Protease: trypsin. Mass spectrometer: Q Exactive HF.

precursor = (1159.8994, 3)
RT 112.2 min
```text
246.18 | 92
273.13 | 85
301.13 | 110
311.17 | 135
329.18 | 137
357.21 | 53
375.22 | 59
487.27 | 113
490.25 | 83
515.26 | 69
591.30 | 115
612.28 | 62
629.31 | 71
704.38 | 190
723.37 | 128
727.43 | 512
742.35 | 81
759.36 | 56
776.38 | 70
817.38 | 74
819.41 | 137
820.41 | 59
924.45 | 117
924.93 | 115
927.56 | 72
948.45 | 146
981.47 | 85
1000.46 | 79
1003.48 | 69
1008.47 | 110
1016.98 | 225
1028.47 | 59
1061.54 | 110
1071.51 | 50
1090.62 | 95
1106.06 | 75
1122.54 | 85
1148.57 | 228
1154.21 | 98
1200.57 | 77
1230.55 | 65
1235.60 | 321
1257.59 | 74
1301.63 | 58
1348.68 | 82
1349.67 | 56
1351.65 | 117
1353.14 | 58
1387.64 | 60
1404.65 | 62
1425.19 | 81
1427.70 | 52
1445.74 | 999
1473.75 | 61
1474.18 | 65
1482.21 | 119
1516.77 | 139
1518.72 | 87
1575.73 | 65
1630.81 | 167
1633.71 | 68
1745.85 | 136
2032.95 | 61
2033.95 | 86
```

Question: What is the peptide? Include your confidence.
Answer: ITNWNFTQFDKHTVDNAPLSSLEDLTDEVK (confident)

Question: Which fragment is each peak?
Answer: y2 at 246.18, int. NW-CO at 273.13, int. NW at 301.13, b3-H2O at 311.17, b3 at 329.18, y3-H2O at 357.21, y3 at 375.22, a4 at 487.27, y4 at 490.25, b4 at 515.26, y5 at 591.30, b5-NH3 at 612.28, b5 at 629.31, y6 at 704.38, y13^2 at 723.37, b6 at 776.38, y7 at 819.41, b15^2 at 924.45, y8 at 948.45, b16^2 at 981.47, b17-NH3^2 at 1008.47, b17^2 at 1016.98, y9 at 1061.54, y20^2 at 1106.06, y10 at 1148.57, parent-NH3^3 at 1154.21, b21-NH3^2 at 1200.57, y11 at 1235.60, y12 at 1348.68, y24^2 at 1351.65, b24^2 at 1387.64, y25^2 at 1425.19, y13 at 1445.74, y26^2 at 1482.21, y14 at 1516.77, y15 at 1630.81, y16 at 1745.85, b17 at 2032.95, b17 M+1 at 2033.95

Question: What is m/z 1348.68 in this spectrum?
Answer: Ion y12 is the peak at m/z 1348.68: the last 12 residues (LSSLEDLTDEVK), charge 1+.